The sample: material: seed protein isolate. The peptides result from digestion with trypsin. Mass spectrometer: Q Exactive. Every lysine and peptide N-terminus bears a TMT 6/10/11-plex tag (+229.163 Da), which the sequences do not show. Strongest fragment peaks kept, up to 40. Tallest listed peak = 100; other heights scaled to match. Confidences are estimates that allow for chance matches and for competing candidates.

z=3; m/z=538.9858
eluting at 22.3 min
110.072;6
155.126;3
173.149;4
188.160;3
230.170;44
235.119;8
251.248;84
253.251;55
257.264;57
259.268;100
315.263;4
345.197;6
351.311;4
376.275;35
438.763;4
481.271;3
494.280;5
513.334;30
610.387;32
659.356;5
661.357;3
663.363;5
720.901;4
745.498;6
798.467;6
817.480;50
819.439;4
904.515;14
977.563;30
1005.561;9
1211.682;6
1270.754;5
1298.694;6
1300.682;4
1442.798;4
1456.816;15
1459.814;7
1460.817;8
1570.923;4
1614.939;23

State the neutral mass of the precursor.
Neutral mass: 1613.936 Da; formula: (m/z − 1.00728) × 3.

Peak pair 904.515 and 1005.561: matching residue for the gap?
That is a gap of 101.046, so it matches threonine (T) (residue mass 101.048).

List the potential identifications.
DKDSTPHK
Confidence in the match: 0.99
Close rivals: none found

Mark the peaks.
- 110.07: Imm-H
- 230.17: cleaved tag
- 345.20: b1
- 376.28: y1
- 494.28: b5-H2O^2
- 513.33: y2
- 610.39: y3
- 798.47: y5
- 817.48: b3
- 904.52: b4
- 977.56: a5
- 1005.56: b5
- 1270.75: y7
- 1614.94: parent

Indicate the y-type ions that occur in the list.
y1, y2, y3, y5 and y7.

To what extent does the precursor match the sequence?
Calculated m/z 538.9855 implies an error of +0.6 ppm.

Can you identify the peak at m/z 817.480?
The peak at m/z 817.480 is assigned to b3, which represents the first 3 residues (DKD), charge 1+.